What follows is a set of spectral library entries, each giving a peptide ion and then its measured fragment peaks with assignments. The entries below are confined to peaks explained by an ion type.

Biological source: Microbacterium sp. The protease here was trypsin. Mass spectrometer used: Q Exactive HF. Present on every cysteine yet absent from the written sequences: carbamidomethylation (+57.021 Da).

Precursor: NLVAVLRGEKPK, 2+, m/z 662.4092
129.103 525 y1-H2O
147.113 154 y1
200.140 800 a2
226.154 99 y2-H2O
228.135 537 b2
244.166 1000 y2
327.203 180 b3
398.241 129 b4
714.428 98 y6
997.611 486 y9
1080.652 745 b10
1096.687 133 y10
Posterior probability: 0.99

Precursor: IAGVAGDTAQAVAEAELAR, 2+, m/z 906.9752
175.119 280 y1
185.129 219 b2
228.134 223 int AGV
242.150 638 b3
299.170 455 int QAV
559.318 165 y5
688.360 169 y6
759.401 544 y7
858.469 298 y8
929.508 230 y9
1057.562 184 y10
1401.696 829 y14
1472.735 1000 y15
Posterior probability: 0.99

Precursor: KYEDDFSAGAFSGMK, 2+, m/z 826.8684
120.082 115 imm. F
129.103 1000 y1-H2O
130.087 71 y1-NH3
136.076 85 imm. Y
147.113 72 y1
335.175 58 y3
697.334 82 y7
768.382 75 y8
855.400 95 y9
1002.473 73 y10
1117.490 82 y11
1232.524 97 y12
1361.564 224 y13
1524.629 108 y14
Posterior probability: 0.99

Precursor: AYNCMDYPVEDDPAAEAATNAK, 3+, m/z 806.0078
169.097 175 int PA
169.133 376 int PV-CO
197.129 443 int PV
207.114 191 a2
240.134 163 int PAA
332.193 170 y3
433.243 185 y4
504.280 193 y5
556.227 460 int PVEDD
575.314 481 y6
704.360 434 y7
755.250 203 b6
775.396 638 y8
846.437 217 y9
901.296 136 b7-NH3
918.313 428 b7
943.489 1000 y10
1173.531 168 y12
1302.568 209 y13
Posterior probability: 0.99

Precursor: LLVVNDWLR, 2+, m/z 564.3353
86.097 1000 imm. L/I
175.120 142 y1
199.181 332 a2
227.176 264 b2
474.283 83 y3
703.353 144 y5
802.424 180 y6
901.488 256 y7
Posterior probability: 0.99